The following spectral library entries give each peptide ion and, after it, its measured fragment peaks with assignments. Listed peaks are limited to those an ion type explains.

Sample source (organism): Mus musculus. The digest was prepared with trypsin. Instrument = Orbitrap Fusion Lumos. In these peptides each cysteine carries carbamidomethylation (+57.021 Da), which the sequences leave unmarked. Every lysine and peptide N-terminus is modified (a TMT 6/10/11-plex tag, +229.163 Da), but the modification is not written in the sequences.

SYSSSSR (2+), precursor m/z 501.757
136.076, 29 [immonium Y]
157.061, 7 [int. SS-H2O]
157.109, 6 [y1-H2O]
158.093, 59 [y1-NH3]
175.072, 11 [int. SS]
175.119, 100 [y1]
223.108, 8 [int. YS-CO]
230.171, 95 [tag ion]
245.125, 32 [y2-NH3]
251.103, 8 [int. YS]
262.152, 15 [y2]
289.208, 17 [a1]
317.203, 41 [b1]
332.158, 13 [y3-NH3]
349.184, 10 [y3]
419.189, 8 [y4-NH3]
436.216, 12 [y4]
452.272, 16 [a2]
480.267, 37 [b2]
492.752, 31 [precursor-H2O++]
506.222, 8 [y5-NH3]
523.248, 21 [y5]
539.304, 12 [a3]
549.288, 16 [b3-H2O]
567.299, 49 [b3]
626.336, 25 [a4]
636.321, 28 [b4-H2O]
654.331, 50 [b4]
669.286, 6 [y6-NH3]
686.312, 28 [y6]
713.368, 27 [a5]
723.353, 25 [b5-H2O]
741.363, 31 [b5]
810.384, 6 [b6-H2O]
Conf.: almost certain, 99%

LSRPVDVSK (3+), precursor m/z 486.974
169.134, 21 [int. PV-CO]
187.108, 6 [int. VS]
197.129, 6 [int. PV]
230.171, 100 [tag ion]
293.698, 18 [b3++]
312.156, 19 [int. PVD]
315.260, 10 [a1]
333.711, 12 [b4-NH3++]
343.255, 24 [b1]
376.277, 55 [y1]
430.287, 12 [b2]
449.272, 71 [b6++]
463.309, 65 [y2]
544.367, 18 [y3-H2O]
558.833, 6 [y8++]
562.377, 56 [y3]
569.362, 72 [b3-NH3]
659.394, 8 [y4-H2O]
677.404, 43 [y4]
776.473, 7 [y5]
873.525, 25 [y6]
880.510, 25 [b6-NH3]
897.536, 12 [b6]
Conf.: almost certain, 99%

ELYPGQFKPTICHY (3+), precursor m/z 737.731
120.081, 12 [immonium F]
133.043, 8 [immonium C(cam)]
136.076, 17 [immonium Y]
155.082, 3 [int. PG]
171.113, 5 [int. PT-CO]
181.098, 7 [int. PT-H2O]
199.108, 9 [int. PT]
230.171, 100 [tag ion]
270.103, 6 [int. CH-CO]
283.141, 13 [int. PGQ]
298.098, 20 [int. CH]
301.130, 13 [y2-H2O]
319.141, 39 [y2]
331.219, 17 [a1]
359.214, 59 [b1]
430.210, 4 [int. PGQF]
444.303, 17 [a2]
472.298, 70 [b2]
479.172, 12 [y3]
505.335, 12 [int. FK]
607.367, 22 [a3]
609.283, 3 [int. PTICH]
635.362, 87 [b3]
690.414, 5 [int. GQFK]
711.415, 35 [b8++]
711.917, 35 [b8++ 13C]
787.468, 23 [int. PGQFK]
789.437, 12 [b5]
790.357, 6 [y6]
810.466, 11 [b10++]
810.967, 16 [b10++ 13C]
889.501, 5 [a6]
917.495, 16 [b6]
1064.564, 8 [b7]
Conf.: almost certain, 99%

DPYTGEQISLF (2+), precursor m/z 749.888
120.081, 35 [immonium F]
136.076, 20 [immonium Y]
159.077, 10 [int. TG]
166.086, 15 [y1]
173.129, 46 [int. IS-CO]
187.072, 41 [int. GE]
201.124, 18 [int. IS]
230.171, 85 [tag ion]
240.098, 16 [int. EQ-H2O]
258.109, 6 [int. EQ]
279.171, 10 [y2]
288.120, 15 [int. TGE]
315.130, 9 [int. GEQ]
345.198, 100 [b1]
442.251, 14 [b2]
577.318, 27 [a3]
605.314, 75 [b3]
678.367, 15 [a4]
688.352, 22 [b4-H2O]
706.362, 54 [b4]
719.359, 7 [y6-NH3]
745.372, 7 [b5-H2O]
763.383, 79 [b5]
864.431, 43 [a6]
892.426, 91 [b6]
992.489, 19 [a7]
1020.484, 79 [b7]
1202.590, 17 [b9-H2O]
Conf.: almost certain, 99%